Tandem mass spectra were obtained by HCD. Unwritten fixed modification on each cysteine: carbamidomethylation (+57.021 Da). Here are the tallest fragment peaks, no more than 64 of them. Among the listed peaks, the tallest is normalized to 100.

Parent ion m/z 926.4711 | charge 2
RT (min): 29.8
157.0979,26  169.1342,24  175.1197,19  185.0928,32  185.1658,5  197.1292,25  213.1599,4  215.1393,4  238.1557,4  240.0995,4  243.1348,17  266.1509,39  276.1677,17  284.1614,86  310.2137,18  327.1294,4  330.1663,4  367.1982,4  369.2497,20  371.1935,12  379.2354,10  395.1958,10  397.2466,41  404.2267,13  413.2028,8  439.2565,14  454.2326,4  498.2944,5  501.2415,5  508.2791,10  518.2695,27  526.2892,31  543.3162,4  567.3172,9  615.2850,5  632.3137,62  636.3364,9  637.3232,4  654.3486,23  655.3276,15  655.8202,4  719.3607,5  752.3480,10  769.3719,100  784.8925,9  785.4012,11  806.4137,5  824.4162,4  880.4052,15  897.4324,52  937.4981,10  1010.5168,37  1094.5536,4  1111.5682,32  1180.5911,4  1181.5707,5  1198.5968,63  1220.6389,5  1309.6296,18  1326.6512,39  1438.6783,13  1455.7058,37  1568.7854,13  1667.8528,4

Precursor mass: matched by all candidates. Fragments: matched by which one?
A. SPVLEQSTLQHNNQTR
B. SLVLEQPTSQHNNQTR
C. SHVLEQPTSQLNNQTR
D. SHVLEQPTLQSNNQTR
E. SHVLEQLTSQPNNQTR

Chosen: A (SPVLEQSTLQHNNQTR). Matched b and y fragment ions: 21 for A, 9 for B, 6 for C, 6 for D and 6 for E.

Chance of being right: 0.99
Matched peaks: 157.0979 is a2 | 169.1342 is int. PV-CO | 175.1197 is y1 | 185.0928 is b2 | 185.1658 is int. VL-CO | 197.1292 is int. PV | 213.1599 is int. VL | 215.1393 is int. TL | 243.1348 is int. LE | 266.1509 is b3-H2O | 276.1677 is y2 | 284.1614 is b3 | 310.2137 is int. PVL | 369.2497 is a4 | 371.1935 is int. LEQ | 379.2354 is b4-H2O | 397.2466 is b4 | 404.2267 is y3 | 439.2565 is int. PVLE | 498.2944 is a5 | 501.2415 is y4-NH3 | 508.2791 is b5-H2O | 518.2695 is y4 | 526.2892 is b5 | 567.3172 is int. PVLEQ | 615.2850 is y5-NH3 | 632.3137 is y5 | 636.3364 is b6-H2O | 637.3232 is b6-NH3 | 654.3486 is b6 | 752.3480 is y6-NH3 | 769.3719 is y6 | 784.8925 is y13++ | 785.4012 is y13++ M+1 | 824.4162 is b8-H2O | 880.4052 is y7-NH3 | 897.4324 is y7 | 937.4981 is b9-H2O | 1010.5168 is y8 | 1111.5682 is y9 | 1180.5911 is y10-H2O | 1181.5707 is y10-NH3 | 1198.5968 is y10 | 1220.6389 is b11 | 1309.6296 is y11-NH3 | 1326.6512 is y11 | 1438.6783 is y12-NH3 | 1455.7058 is y12 | 1568.7854 is y13 | 1667.8528 is y14